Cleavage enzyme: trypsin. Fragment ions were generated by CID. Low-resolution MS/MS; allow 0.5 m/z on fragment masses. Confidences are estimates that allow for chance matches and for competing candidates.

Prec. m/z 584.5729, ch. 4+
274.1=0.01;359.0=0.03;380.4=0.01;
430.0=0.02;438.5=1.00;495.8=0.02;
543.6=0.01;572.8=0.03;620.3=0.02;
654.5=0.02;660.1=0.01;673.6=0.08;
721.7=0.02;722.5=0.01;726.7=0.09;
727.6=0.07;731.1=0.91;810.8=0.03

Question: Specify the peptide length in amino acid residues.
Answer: Residue count: 15.

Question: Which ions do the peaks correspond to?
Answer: 438.5 (y(5)^2); 495.8 (y(6)^2); 673.6 (b(9)^2); 726.7 (y(11)^2); 731.1 (b(10)^2); 810.8 (y(13)^2)

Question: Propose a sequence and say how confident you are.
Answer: (+229.16)-EK(+229.16)PATTGSDDVRDEK(+229.16) - secure

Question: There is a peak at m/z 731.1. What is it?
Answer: m/z 731.1: b(10)^2, the first 10 residues (EKPATTGSDD), charge 2+.

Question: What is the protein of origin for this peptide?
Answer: Glucose-6-phosphate 1-dehydrogenase X (G6pdx, Q00612, Mus musculus), residues 274 to 288.

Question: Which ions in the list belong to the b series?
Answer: b9 and b10.

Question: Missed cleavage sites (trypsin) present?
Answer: 1 found, after R12.